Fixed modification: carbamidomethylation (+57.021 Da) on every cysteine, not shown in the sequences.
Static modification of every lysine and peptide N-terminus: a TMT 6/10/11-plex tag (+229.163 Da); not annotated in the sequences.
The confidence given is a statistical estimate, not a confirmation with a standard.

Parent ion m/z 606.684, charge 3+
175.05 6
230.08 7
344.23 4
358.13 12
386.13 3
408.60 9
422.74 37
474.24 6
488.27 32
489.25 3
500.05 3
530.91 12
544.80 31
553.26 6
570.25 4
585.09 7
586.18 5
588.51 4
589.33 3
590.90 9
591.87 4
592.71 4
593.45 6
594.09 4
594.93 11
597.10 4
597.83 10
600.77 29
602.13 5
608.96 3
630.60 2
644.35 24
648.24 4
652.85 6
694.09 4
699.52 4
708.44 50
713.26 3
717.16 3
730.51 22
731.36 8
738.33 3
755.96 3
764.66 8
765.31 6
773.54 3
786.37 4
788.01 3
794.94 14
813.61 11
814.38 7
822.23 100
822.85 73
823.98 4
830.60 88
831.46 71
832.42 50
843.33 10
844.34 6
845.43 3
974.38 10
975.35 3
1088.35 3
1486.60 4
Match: QKEMLQAQLDR (0.99)
Modified residues: only the fixed ones
Molecular formula: C72[13C]8H138N20[15N]2O23S
Calculated monoisotopic mass: 1817.0235 Da
Intensity explained: 37%
Bond coverage: 9 of 10
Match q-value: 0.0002
Protein match: Stalled ribosome sensor GCN1 (GCN1, Q92616)
Residues: 830-840
Species: Homo sapiens
Identified fragments:
175.05 6 y(1)
230.08 7 unknown
344.23 4 unknown
358.13 12 b(1)
386.13 3 y(3)-NH3
408.60 9 unknown
422.74 37 unknown
474.24 6 unknown
488.27 32 unknown
489.25 3 unknown
500.05 3 unknown
530.91 12 unknown
544.80 31 b(5)²⁺
553.26 6 unknown
570.25 4 unknown
585.09 7 unknown
586.18 5 unknown
588.51 4 unknown
589.33 3 unknown
590.90 9 unknown
591.87 4 unknown
592.71 4 unknown
593.45 6 unknown
594.09 4 unknown
594.93 11 unknown
597.10 4 unknown
597.83 10 unknown
600.77 29 precursor-H2O³⁺
602.13 5 y(5)
608.96 3 b(6)²⁺
630.60 2 unknown
644.35 24 b(7)²⁺
648.24 4 unknown
652.85 6 unknown
694.09 4 unknown
699.52 4 unknown
708.44 50 b(8)²⁺
713.26 3 y(6)-NH3
717.16 3 unknown
730.51 22 y(10)²⁺ or y(6)
731.36 8 unknown
738.33 3 unknown
755.96 3 b(9)-H2O²⁺
764.66 8 b(9)²⁺
765.31 6 unknown
773.54 3 unknown
786.37 4 unknown
788.01 3 unknown
794.94 14 unknown
813.61 11 b(10)-H2O²⁺
814.38 7 unknown
822.23 100 b(10)²⁺
822.85 73 unknown
823.98 4 unknown
830.60 88 unknown
831.46 71 unknown
832.42 50 unknown
843.33 10 y(7)
844.34 6 unknown
845.43 3 unknown
974.38 10 y(8)
975.35 3 unknown
1088.35 3 unknown
1486.60 4 unknown

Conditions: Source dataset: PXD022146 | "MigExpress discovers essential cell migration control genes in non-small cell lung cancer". The sample was obtained from Homo sapiens. Conditions of this sample: material: cultured cells (cell lysate); medium: RPMI with 10% FBS. The protein sample was treated with trypsin for digestion. Data were collected with CID fragmentation on Orbitrap Fusion Lumos. Fragment tolerance: 0.5 m/z.